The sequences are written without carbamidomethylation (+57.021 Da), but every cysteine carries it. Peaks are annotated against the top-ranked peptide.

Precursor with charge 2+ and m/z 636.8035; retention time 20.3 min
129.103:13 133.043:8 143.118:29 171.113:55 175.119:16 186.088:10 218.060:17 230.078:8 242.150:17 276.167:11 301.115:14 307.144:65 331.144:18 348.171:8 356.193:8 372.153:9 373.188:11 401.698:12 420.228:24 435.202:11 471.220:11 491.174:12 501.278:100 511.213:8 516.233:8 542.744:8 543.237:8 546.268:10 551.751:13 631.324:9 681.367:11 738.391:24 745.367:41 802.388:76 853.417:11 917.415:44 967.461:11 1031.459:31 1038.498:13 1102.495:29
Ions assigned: [(175.119, "y1"), (276.167, "y2"), (501.278, "y4"), (745.367, "y6"), (373.188, "y6^2+"), (802.388, "y7"), (401.698, "y7^2+"), (917.415, "y8"), (1031.459, "y9"), (516.233, "y9^2+"), (1102.495, "y10"), (551.751, "y10^2+"), (171.113, "b2"), (242.150, "b3"), (356.193, "b4"), (471.220, "b5"), (681.367, "y6-CH4SO"), (738.391, "y7-CH4SO"), (853.417, "y8-CH4SO"), (967.461, "y9-CH4SO"), (1038.498, "y10-CH4SO"), (542.744, "y10-H2O^2+"), (543.237, "y10-NH3^2+"), (511.213, "b6-NH3"), (143.118, "a2"), (186.088, "int AN"), (230.078, "int ND"), (301.115, "int AND"), (372.153, "int AAND")]
Possible identities:
- VAANDGPM[+15.9949]PQTR, secure
Mods: oxidation on M8
Formula: C51H85N17O19S
Theoretical neutral mass: 1271.5928 Da
Precursor error: -0.3 ppm
Explained intensity: 77%
Protein: Elongation factor Tu, mitochondrial (TUFM, P49411)
Protein positions: 154-165
Species: Homo sapiens
Precursor neutral mass: 1271.592 Da

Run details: Sample from Homo sapiens. Experimental condition: clinical group: histologically normal; time: fetal; material: liver; extract: basic reversed-phase peptide fractionation; method: basic reversed-phase fractionation, LTQ Orbitrap Elite; fraction: 13. Dissociation method: HCD.